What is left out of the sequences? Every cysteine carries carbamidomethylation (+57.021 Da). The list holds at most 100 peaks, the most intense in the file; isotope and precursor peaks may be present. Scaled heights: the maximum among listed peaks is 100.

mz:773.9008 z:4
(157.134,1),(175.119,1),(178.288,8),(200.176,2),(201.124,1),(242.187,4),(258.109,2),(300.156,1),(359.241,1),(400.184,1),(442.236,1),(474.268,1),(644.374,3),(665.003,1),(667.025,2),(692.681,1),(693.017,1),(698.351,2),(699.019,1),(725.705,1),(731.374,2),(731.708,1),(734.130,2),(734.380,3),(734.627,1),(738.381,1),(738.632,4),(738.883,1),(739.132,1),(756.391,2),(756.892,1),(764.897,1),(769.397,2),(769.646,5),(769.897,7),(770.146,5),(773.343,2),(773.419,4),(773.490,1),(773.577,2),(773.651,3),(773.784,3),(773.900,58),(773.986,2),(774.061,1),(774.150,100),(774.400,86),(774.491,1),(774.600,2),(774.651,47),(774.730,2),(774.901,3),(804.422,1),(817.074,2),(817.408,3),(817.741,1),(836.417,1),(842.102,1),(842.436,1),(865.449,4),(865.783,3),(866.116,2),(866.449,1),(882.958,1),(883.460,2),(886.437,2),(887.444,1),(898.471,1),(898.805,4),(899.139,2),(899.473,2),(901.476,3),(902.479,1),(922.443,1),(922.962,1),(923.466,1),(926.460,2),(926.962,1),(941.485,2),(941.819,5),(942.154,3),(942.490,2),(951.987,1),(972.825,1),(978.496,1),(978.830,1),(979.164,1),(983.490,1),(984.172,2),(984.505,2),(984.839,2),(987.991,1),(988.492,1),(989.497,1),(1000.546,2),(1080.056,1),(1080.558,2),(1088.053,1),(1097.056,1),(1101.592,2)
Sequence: AAQEVANHLGTVHHEIHFTVQEGLDAIR 99%
Precursor mass error: +4.9 ppm; Cleavages seen: 14 of 27; From protein: Asparagine synthetase B [glutamine-hydrolyzing] (asnB, P22106); Protein's organism: Escherichia coli; Order not fixed by the main ion series: A6-L9, G10-H13, H14-H17, Q21-E22, G23-L24, A26-I27
Explained peaks: 175.119 (y1), 359.241 (y3), 474.268 (y4), 644.374 (y6), 901.476 (y8), 1000.546 (y9), 1101.592 (y10), 882.958 (y15++), 1080.056 (y19++), 865.449 (y23+++), 898.471 (y24+++), 941.485 (y25+++), 984.172 (y26+++), 738.381 (y26++++), 400.184 (b4), 922.962 (b17++), 698.351 (b19+++), 731.374 (b20+++), 817.074 (b22+++), 756.391 (y7-NH3), 442.236 (y8-H2O++), 987.991 (b18-NH3++), 1088.053 (b20-NH3++), 769.397 (precursor-H2O++++), 769.646 (precursor-NH3++++), 773.900 (precursor++++), 300.156 (int(EVA)), 731.708 (b20+++ M+1), 738.632 (y26++++ M+1), 738.883 (y26++++ M+2), 739.132 (y26++++ M+3), 769.897 (precursor-NH3++++ M+1), 770.146 (precursor-NH3++++ M+2), 774.150 (precursor++++ M+1), 774.400 (precursor++++ M+2), 774.651 (precursor++++ M+3), 817.408 (b22+++ M+1), 817.741 (b22+++ M+2), 865.783 (y23+++ M+1), 866.116 (y23+++ M+2), 866.449 (y23+++ M+3), 883.460 (y15++ M+1), 902.479 (y8 M+1), 923.466 (b17++ M+1), 941.819 (y25+++ M+1), 942.154 (y25+++ M+2), 942.490 (y25+++ M+3), 984.505 (y26+++ M+1), 984.839 (y26+++ M+2), 988.492 (b18-NH3++ M+1), 1080.558 (y19++ M+1)

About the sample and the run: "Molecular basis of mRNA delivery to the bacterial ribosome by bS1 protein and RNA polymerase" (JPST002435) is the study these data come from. Origin (species): Escherichia coli. The sample: fraction: peptide SEC fraction 6. The digestion used trypsin. Fragmentation by HCD; spectra measured on Orbitrap Fusion Lumos.